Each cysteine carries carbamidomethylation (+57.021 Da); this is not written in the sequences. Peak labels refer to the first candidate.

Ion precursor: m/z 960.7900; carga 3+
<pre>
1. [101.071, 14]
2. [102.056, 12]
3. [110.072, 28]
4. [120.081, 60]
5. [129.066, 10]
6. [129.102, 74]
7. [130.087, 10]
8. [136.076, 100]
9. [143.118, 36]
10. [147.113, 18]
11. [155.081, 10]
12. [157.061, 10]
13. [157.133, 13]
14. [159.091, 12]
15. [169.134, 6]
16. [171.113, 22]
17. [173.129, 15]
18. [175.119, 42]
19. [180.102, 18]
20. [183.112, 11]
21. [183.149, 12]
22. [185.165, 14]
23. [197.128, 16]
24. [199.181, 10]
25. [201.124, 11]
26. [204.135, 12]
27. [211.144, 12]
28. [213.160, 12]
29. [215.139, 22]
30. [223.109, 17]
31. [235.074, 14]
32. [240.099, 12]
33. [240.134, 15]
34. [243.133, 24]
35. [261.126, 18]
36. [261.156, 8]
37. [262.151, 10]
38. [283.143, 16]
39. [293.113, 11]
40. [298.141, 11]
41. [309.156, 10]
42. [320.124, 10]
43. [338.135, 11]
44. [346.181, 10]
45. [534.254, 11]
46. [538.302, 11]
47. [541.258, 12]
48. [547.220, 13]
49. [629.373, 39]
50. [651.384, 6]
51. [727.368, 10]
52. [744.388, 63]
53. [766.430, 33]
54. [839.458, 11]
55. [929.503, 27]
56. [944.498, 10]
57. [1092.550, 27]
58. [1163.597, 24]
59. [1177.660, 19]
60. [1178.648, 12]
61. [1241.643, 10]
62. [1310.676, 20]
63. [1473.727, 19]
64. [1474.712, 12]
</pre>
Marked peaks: 175.119 [y1]; 346.181 [y3]; 629.373 [y6]; 766.430 [y7]; 929.503 [y8]; 1092.550 [y9]; 1163.597 [y10]; 1310.676 [y11]; 1473.727 [y12]; 171.113 [b2]; 240.134 [b3-18]; 143.118 [a2]; 173.129 [int. LS-28]; 183.112 [int. LS-18]; 185.165 [int. LV-28]; 201.124 [int. LS]; 213.160 [int. LV]; 293.113 [int. YE]; 320.124 [int. SSY-18]; 338.135 [int. SSY]; 101.071 [Imm-Q]; 102.056 [Imm-E]; 110.072 [Imm-H]; 120.081 [Imm-F]; 136.076 [Imm-Y]
Peptide call: GLSSYEQNDNSLVYFAYYHGLLGNR [90%]
Formula: C130H186N34O41
Precursor mass error: -1.1 ppm
Matched intensity: 50%
Order not fixed by the main ion series: G1-L2, S3-V13, G20-L22, G23-N24

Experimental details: This one is from Homo sapiens. Sample conditions: material: primary fibroblasts; treatment: untreated control; extract: cytoplasmic fraction; method: LC-MS/MS data-dependent, Q Exactive, label-free. Fragmentation = HCD.